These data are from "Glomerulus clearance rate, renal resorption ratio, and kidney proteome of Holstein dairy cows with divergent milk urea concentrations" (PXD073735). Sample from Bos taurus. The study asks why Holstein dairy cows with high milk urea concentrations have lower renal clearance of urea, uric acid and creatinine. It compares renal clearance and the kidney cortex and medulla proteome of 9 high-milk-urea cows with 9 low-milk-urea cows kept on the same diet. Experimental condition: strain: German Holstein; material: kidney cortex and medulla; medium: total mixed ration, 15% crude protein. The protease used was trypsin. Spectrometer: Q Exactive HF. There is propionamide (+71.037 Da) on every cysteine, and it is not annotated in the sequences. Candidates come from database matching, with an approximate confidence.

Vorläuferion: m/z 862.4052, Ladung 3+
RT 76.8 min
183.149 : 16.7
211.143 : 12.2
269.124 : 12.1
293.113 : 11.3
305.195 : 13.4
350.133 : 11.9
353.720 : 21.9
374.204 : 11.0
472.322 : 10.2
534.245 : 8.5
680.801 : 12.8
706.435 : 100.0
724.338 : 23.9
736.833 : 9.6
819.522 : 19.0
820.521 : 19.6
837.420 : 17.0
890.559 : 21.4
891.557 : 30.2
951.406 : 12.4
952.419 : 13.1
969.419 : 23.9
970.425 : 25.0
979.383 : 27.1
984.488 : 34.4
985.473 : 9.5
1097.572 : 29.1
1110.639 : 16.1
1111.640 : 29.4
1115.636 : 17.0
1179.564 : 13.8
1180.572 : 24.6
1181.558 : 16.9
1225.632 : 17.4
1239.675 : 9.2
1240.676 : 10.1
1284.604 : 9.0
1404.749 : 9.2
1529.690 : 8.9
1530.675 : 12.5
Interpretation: HHVMNDMNPGNLQLFINAYNSR - good
Molecular formula: C111H169N35O33S2; Cleavages seen: 6 of 21; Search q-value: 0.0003; Organism: Bos taurus; Order not fixed by the main ion series: H1-N8, P9-L12, N17-R22
Peak identities:
y8 984.488
y9 1097.572
b8 979.383
y6 724.338
y10 1225.632
y7 837.420
b12²⁺ 680.801
internal NPG 269.124